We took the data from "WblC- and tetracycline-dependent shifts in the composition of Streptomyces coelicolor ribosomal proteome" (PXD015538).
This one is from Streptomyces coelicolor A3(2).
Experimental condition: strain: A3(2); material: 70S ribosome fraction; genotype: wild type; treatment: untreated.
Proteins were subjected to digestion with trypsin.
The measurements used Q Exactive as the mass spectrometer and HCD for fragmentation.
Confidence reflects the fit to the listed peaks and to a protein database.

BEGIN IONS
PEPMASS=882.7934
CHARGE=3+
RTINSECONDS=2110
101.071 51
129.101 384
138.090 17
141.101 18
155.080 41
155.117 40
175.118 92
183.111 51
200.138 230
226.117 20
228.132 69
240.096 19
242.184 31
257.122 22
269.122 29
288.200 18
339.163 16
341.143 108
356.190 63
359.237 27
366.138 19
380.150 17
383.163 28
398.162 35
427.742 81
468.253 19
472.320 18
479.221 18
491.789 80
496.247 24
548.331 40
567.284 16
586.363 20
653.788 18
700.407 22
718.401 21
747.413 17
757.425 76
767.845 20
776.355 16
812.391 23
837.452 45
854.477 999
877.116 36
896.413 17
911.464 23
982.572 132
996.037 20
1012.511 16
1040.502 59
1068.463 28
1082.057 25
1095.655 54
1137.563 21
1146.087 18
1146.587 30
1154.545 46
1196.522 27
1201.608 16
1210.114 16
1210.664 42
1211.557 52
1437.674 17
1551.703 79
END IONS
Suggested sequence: NLQQGDRVENGPGADIKPGNNLALR 0.99
Calculated mass: 2645.3634 Da
Precursor error: -1.9 ppm
Observed mass: 2645.358 Da
Order not shown by the fragments: N1-L2, G5-D6, P12-D15
Labelled peaks: 101.071 [Q immonium] | 155.080 [internal GP] | 175.118 [y1] | 200.138 [a2] | 226.117 [internal PGA] | 228.132 [b2] | 242.184 [internal IK] | 257.122 [internal QQ] | 269.122 [internal NGP] | 288.200 [y2] | 339.163 [b3-NH3] | 341.143 [internal PGAD] | 356.190 [b3] | 359.237 [y3] | 383.163 [internal PGNN] | 398.162 [internal ENGP] | 427.742 [y8++] | 472.320 [y4] | 491.789 [y9++] | 496.247 [internal PGNNL] | 548.331 [y10++] | 567.284 [internal PGNNLA] | 586.363 [y5] | 700.407 [y6] | 718.401 [y14++] | 757.425 [y7] | 767.845 [b15-NH3++] | 776.355 [b15++] | 812.391 [b7] | 837.452 [y8-NH3] | 854.477 [y8] | 877.116 [prec-NH3+++] | 911.464 [b8] | 982.572 [y9] | 996.037 [y19++] | 1012.511 [a9] | 1040.502 [b9] | 1082.057 [y21++] | 1095.655 [y10] | 1146.087 [y22++] | 1146.587 [y22++ 13C] | 1154.545 [b10] | 1201.608 [y23-NH3++] | 1210.114 [y23++] | 1211.557 [b11] | 1551.703 [b15]